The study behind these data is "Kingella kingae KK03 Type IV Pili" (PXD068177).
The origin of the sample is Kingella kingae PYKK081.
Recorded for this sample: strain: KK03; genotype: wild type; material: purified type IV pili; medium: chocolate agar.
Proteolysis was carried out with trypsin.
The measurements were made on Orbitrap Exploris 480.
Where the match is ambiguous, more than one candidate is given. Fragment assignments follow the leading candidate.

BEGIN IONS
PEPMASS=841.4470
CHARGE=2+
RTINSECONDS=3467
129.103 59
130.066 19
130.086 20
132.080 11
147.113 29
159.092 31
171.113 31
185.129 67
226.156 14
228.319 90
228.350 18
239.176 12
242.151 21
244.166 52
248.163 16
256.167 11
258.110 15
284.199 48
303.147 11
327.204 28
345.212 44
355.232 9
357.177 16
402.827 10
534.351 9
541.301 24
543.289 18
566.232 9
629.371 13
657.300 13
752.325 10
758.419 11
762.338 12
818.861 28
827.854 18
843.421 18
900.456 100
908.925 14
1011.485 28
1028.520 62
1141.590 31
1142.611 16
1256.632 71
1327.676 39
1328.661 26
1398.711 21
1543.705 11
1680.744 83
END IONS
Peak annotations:
129.103 → y1-H2O+
130.086 → y1-NH3+
147.113 → y1+
171.113 → internal AV
185.129 → b2+
226.156 → y2-H2O+
242.151 → internal LQ
244.166 → y2+
258.110 → internal AAD
284.199 → b3+
355.232 → b4+
357.177 → internal DLQ
541.301 → b6+
543.289 → y5+
843.421 → y8+
900.456 → y9+
1011.485 → y10-NH3+
1028.520 → y10+
1141.590 → y11+
1256.632 → y12+
1327.676 → y13+
1398.711 → y14+
Top candidate: LAVAADLQGSNVNGQPK - firm, 99%
PTMs: none
Chemical formula: C71H120N22O25
Theoretical neutral mass: 1680.8795 Da
Precursor error: -0.0 ppm
Protein: Hemoglobin-haptoglobin-utilization protein (NCTC10529_01094, A0AAX2J343)
Species: Kingella kingae
Order not shown by the fragments: L1-A2, S10-V12, N13-Q15